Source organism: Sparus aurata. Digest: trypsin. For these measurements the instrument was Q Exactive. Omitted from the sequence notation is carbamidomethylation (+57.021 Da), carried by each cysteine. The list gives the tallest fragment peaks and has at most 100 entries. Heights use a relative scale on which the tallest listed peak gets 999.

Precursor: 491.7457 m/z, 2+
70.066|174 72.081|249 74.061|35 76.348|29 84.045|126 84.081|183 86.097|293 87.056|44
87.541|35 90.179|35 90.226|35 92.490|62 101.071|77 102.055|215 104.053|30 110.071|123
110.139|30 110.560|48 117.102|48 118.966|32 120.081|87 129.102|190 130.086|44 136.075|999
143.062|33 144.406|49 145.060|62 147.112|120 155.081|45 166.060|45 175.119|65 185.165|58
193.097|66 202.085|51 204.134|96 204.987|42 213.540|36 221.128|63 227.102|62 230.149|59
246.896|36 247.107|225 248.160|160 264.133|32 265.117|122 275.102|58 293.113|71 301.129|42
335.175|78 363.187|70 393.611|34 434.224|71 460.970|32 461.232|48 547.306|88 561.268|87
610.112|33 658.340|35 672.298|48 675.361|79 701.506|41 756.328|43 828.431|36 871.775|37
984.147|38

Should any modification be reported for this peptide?
No, none to report.

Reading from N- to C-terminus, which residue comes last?
K (lysine).

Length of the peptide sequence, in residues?
Its length is 9 residues.

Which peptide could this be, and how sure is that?
SGYQLADTK
Confidence: 99%
Other candidates: n/a

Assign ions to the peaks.
147.11 (y1), 248.16 (y2), 363.19 (y3), 434.22 (y4), 547.31 (y5), 675.36 (y6), 145.06 (b2), 129.10 (y1-18), 130.09 (y1-17), 230.15 (y2-18), 658.34 (y6-17), 74.06 (imm T), 84.05 (imm Q-17), 84.08 (imm K-17), 86.10 (imm L/I), 101.07 (imm Q), 136.08 (imm Y)

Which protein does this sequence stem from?
Endoplasmin (HSP90B1, A0A671XH81), residues 730 to 738; the same sequence is also encoded elsewhere (other genes: 1).

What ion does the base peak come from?
The ion observed at m/z 136.075 is imm Y. It represents the immonium ion of tyrosine.

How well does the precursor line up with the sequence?
The error is +0.1 ppm, given a calculated m/z of 491.7456.

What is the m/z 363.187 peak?
The identity of the m/z 363.187 peak is y3: the last 3 residues (DTK), charge 1+.